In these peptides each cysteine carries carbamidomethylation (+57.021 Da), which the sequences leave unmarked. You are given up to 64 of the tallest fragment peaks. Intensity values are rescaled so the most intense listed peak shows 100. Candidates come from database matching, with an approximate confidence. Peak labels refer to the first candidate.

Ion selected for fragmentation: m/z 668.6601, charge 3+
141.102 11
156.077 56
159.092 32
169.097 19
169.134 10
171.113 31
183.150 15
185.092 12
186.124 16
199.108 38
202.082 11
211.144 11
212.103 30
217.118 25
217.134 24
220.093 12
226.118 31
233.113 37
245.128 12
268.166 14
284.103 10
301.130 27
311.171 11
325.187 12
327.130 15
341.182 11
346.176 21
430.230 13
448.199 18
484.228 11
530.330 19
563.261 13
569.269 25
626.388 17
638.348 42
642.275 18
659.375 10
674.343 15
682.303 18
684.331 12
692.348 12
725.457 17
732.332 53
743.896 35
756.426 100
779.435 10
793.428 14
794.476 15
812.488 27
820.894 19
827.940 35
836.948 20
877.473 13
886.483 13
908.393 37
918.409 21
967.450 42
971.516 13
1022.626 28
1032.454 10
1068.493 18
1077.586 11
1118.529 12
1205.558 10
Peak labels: 156.077 (y1), 684.331 (y6), 967.450 (y9), 484.228 (y9^2), 1068.493 (y10), 1205.558 (y11), 199.108 (b2), 346.176 (b3), 820.894 (y15-H2O^2), 171.113 (a2), 268.166 (internal PAV), 692.348 (internal PAVWHT), 159.092 (immonium W)
Peptide call: TPFPAVWHTPADTEANLH (probable)
Chemical formula: C92H130N24O27
Cleavages seen: 7 of 17
Protein: Glutaminyl-peptide cyclotransferase-like protein (Qpctl, Q8BH73)
Precursor neutral mass: 2002.958 Da

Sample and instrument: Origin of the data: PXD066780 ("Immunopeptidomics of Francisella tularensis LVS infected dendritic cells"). Digestion: none; peptides measured without protease treatment. The instrument was Q Exactive.